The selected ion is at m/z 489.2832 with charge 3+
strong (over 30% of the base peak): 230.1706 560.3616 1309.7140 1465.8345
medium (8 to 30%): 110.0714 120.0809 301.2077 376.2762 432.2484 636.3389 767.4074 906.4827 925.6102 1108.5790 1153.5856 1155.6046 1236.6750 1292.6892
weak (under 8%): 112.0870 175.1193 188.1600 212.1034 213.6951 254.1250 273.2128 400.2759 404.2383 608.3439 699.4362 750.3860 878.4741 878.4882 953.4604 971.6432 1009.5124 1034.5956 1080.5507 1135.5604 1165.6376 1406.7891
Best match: (tmt)-AMGFNRPSK(tmt)
Estimated confidence: very strong, 99%
Mods: a TMT 6/10/11-plex tag on the N-terminus and a TMT 6/10/11-plex tag on K9
Chemical formula: C59[13C]8H110N16[15N]2O16S
Calculated mass: 1464.8277 Da
Bond coverage: 6 of 8
Peptide ends: one end was not made by the enzyme
Ion assignments: 112.09: immonium R-NH3; 120.08: immonium F; 230.17: intact tag; 273.21: a1+; 301.21: b1+; 376.28: y1+; 432.25: b2+; 560.36: y3+; 608.34: a4+; 636.34: b4+; 699.44: y4-NH3+; 750.39: b5+; 878.49: a6+; 906.48: b6+; 1034.60: y7+; 1165.64: y8+; 1465.83: parent+

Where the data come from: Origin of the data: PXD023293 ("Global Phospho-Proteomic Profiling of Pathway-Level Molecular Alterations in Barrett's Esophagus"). The analysed material came from Homo sapiens. Conditions of this sample: material: esophageal biopsy; multiplexed: Barrett's esophagus, paired adjacent normal and non-Barrett's control biopsies. For digestion, trypsin was used. Spectrometer: Q Exactive HF-X. Fragments with a clear isotope pattern were recalculated as singly charged ions.